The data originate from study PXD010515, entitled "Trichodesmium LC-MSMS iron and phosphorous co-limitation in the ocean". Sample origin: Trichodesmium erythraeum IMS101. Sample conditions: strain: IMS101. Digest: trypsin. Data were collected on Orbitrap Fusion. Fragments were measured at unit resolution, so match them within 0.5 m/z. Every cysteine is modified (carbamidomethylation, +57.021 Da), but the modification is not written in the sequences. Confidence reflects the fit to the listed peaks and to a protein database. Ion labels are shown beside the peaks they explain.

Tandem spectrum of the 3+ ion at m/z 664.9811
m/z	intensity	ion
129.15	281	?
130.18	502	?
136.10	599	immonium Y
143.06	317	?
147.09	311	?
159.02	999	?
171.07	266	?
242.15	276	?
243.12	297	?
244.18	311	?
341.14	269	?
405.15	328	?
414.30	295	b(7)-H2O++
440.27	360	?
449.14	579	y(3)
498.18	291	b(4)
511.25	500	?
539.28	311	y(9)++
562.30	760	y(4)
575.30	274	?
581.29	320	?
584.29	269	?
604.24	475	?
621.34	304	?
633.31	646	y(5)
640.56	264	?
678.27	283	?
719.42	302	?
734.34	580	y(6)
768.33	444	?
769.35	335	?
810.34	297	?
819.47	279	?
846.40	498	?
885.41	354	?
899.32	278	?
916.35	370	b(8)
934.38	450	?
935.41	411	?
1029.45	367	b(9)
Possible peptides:
  CTVHPYSALTETAINCR (0.90)
PTMs: only the fixed ones
Elemental formula: C83H133N25O28S2
Theoretical neutral mass: 1991.9193 Da
Mass error: +1.1 ppm
Share of listed intensity explained: 31%
Bond coverage: 7 of 16
Residues whose order the peaks leave open: C1-H4, P5-A8, T10-E11, N15-R17